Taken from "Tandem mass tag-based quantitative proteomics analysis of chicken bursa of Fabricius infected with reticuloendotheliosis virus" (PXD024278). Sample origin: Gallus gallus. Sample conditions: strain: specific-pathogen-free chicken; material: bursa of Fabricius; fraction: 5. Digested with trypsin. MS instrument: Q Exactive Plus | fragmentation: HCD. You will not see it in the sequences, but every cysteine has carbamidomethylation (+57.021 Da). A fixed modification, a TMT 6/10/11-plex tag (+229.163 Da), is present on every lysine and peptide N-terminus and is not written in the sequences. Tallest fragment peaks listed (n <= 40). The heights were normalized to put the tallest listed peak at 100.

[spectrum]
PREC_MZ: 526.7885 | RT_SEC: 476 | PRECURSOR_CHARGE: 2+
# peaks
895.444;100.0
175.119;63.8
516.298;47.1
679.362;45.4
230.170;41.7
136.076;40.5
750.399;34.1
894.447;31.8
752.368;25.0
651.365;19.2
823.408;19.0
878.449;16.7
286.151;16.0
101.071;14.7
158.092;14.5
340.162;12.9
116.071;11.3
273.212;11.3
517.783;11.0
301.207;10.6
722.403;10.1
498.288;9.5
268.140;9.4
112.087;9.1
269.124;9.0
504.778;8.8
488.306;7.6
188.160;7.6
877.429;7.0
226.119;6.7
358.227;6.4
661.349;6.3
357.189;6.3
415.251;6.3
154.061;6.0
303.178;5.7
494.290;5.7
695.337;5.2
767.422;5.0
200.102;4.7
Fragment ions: y1+ +R (175.119), y2+ +Q (303.178), y7+ (752.368), b1+ +A (301.207), b2+ +G (358.227), b3+ +G (415.251), b4+ +T (516.298), b5+ +Y (679.362), b6+ +A (750.399), b7+ +Q (878.449), y1-NH3+ (158.092), y2-NH3+ (286.151), y3-NH3+ (357.189), b4-H2O+ (498.288), b5-H2O+ (661.349), a1+ (273.212), a4+ (488.306), a5+ (651.365), a6+ (722.403), parent-H2O++ (517.783), int. AQ (200.102), imm(Q) (101.071), imm(R-NH3) (112.087), imm(Y) (136.076), tag ion (230.170)
Peptide candidates:
1) AGGTYAQR	0.99
Molecular formula: C42[13C]4H74N13[15N]O14 | Error: +1.0 ppm | Intensity explained: 66% | Bond coverage: 7 of 7 | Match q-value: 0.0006 | Observed mass: 1051.562 Da | Residues the ladder does not order: none